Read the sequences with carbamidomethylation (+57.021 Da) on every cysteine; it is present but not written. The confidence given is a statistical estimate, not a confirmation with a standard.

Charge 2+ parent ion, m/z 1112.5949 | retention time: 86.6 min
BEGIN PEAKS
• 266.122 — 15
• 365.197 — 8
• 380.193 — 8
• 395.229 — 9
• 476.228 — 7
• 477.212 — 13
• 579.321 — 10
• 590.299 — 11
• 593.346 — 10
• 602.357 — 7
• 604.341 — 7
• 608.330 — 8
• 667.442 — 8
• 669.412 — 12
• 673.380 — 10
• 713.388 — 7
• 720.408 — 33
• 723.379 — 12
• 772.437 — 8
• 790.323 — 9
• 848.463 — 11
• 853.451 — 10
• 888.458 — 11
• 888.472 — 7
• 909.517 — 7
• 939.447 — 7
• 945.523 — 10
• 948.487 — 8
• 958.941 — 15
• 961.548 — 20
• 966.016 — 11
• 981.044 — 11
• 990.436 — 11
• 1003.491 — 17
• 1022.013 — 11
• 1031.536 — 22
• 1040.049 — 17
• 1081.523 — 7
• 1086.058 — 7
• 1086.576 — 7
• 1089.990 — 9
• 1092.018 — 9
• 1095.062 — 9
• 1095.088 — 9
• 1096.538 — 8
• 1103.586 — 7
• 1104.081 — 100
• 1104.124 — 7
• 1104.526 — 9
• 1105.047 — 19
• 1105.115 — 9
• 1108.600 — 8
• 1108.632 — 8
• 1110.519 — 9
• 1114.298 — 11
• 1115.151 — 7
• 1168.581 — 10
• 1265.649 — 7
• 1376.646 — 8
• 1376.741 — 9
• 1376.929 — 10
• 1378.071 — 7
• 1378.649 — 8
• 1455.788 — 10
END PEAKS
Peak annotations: y3 395.229 | y7 888.458 | y8 1003.491 | y11 1376.741 | b2 266.122 | b3 365.197 | b6 720.408 | b7 848.463 | b8 961.548 | b9 1108.600 | b16^2 966.016 | y5-H2O 604.341 | y17-NH3^2 1040.049 | b4-H2O 476.228 | b4-NH3 477.212 | b5-NH3 590.299 | b10-H2O^2 602.357 | b12-H2O 1455.788 | precursor-H2O^2 1103.586 | precursor-NH3^2 1104.081 | internal HEL 380.193
Best candidate: QHVELLQIFIDHELNTFK
Reliability: secure, 99%
Mods: none
Precursor mass error: +2.9 ppm
Share of listed intensity explained: 46%
Backbone bonds with an ion: 10 of 17
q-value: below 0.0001
Precursor neutral mass: 2223.175 Da
Order taken from the database: Q1-H2, E4-L6, H12-N15, F17-K18

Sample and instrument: organism=Adineta vaga. Recorded for this sample: material: whole animal soluble protein extract. enzyme=trypsin. Instrument: timsTOF Pro.